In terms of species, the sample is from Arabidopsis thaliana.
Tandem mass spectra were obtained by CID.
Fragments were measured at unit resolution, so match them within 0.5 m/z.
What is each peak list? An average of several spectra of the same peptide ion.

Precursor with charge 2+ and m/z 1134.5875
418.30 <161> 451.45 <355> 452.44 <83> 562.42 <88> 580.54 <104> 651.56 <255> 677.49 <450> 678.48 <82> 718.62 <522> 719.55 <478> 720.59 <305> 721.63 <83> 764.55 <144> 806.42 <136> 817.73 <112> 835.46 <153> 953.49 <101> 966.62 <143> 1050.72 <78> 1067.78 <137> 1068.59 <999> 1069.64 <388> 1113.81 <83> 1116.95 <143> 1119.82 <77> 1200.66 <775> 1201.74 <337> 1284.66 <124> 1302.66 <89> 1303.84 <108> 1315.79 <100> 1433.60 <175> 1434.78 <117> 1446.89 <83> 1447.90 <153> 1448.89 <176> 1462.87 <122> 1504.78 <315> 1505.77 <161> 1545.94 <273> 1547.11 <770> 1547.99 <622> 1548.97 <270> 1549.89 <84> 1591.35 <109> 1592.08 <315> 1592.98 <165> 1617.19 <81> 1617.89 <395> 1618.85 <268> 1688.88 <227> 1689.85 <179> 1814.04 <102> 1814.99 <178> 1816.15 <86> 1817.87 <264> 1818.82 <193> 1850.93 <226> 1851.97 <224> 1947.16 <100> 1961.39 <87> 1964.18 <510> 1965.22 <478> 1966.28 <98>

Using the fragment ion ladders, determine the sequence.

With a charge of 2+, the precursor at m/z 1134.5875 amounts to 2267.160 Da as a neutral molecule.

With water plus a proton (19.018) as the starting point, the y ladder from the C-terminus reads:
y1 451.45: +432.43 = K(+304.21)
y2 580.54: +129.09 = E
y3 651.56: +71.02 = A
y4 764.55: +112.99 = L/I
y5 835.46: +70.91 = A
y6 966.62: +131.16 = M
y7 1113.81: +147.19 = F
y8 1200.66: +86.85 = S
y9 1315.79: +115.13 = D
y10 1462.87: +147.08 = F
y11 1592.08: +129.21 = E
y 1850.93: +258.85 = a gap, perhaps C + R, or M + Q
MH+ minus the last y ion: 417.24 = L/I with the terminal +304.21

The b series is read from the N-terminus and starts from a proton (1.007):
b1 418.30: +417.29 = L/I with the terminal +304.21
b3 562.42: +144.12 = a gap, perhaps G + S
b4 677.49: +115.07 = D
b5 806.42: +128.93 = E
b6 953.49: +147.07 = F
b7 1068.59: +115.10 = D
b 1302.66: +234.07 = a stretch that the mass alone does not identify
b 1433.60: +130.94 = M
b 1504.78: +71.18 = A
b 1617.89: +113.11 = L/I
b 1688.88: +70.99 = A
b 1817.87: +128.99 = E
MH+ - H2O - last b ion: 432.29 = K(+304.21)

Sequence with mass gaps: (itraq8)-L{144.12}DEFDSFMALAEK(itraq8). L is written for L/I.

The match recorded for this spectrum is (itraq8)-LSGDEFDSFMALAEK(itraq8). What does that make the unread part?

144.12: SG, 144.053 by calculation
Whole peptide: calculated 2267.161 Da, measured 2267.160.

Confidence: 0.99
Assigned peaks: 1068.59 is b(7) | 1200.66 is y(8) | 677.49 is b(4) | 1617.89 is b(12) | 1069.64 is b(7) 13C | 451.45 is y(1) | 1201.74 is y(8) 13C | 1592.08 is y(11) | 1504.78 is b(11) | 1618.85 is b(12) 13C | 1817.87 is b(14) | 651.56 is y(3) | 1688.88 is b(13) | 1850.93 is y(14) | 1851.97 is y(14) 13C | 1818.82 is b(14) 13C | 1433.60 is b(10) | 1592.98 is y(11) 13C | 1505.77 is b(11) 13C | 418.30 is b(1) | 835.46 is y(5) | 764.55 is y(4) | 966.62 is y(6) | 806.42 is b(5) | 1284.66 is b(9)-H2O | 1462.87 is y(10) | 1434.78 is b(10) 13C | 580.54 is y(2) | 953.49 is b(6) | 1315.79 is y(9) | 1302.66 is b(9) | 562.42 is b(3) | 452.44 is y(1) 13C | 1113.81 is y(7) | 678.48 is b(4) 13C | 1050.72 is b(7)-H2O